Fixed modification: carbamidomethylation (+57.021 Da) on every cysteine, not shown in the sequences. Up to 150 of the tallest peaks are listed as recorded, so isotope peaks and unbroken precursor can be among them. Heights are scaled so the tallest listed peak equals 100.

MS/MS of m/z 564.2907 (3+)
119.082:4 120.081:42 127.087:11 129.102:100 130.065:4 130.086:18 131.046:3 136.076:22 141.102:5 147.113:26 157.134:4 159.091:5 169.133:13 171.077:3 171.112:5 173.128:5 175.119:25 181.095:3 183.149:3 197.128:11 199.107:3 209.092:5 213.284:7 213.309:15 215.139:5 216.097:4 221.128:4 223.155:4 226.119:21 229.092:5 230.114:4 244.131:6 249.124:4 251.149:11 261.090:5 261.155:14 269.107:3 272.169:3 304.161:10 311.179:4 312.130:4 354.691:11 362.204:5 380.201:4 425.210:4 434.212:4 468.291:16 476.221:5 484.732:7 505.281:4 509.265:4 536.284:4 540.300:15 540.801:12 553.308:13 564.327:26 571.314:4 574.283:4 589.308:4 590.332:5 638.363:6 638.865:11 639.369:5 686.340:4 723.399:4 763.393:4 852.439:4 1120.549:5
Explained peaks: 147.113 (y1+ +K), 261.155 (y2+ +N), 362.204 (y3+ +T), 509.265 (y4+ +F), 723.399 (y6+ +LT), 852.439 (y7+ +E), 1120.549 (y9+ +HM), 571.314 (b5+), 354.691 (b6++ +H), 484.732 (b8++ +ME), 129.102 (y1-H2O+), 130.086 (y1-NH3+), 244.131 (y2-NH3+), 226.119 (b2-NH3+), 553.308 (b5-H2O+), 476.221 (b8-NH3++), 120.081 (F immonium)
What it could be:
#1 KNNTIHMELTFTNK | 99%
PTMs: none
Elemental formula: C73H119N21O23S
Cleavages seen: 8 of 13
Protein match: Clathrin adaptor alpha/beta/gamma-adaptin appendage Ig-like subdomain domain-containing protein (DPMN_007483, A0A9D4MXF7)

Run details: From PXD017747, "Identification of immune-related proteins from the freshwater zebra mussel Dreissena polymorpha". The sample under study is from Dreissena polymorpha. Digestion was done with trypsin. What were the spectra measured on? Q Exactive HF.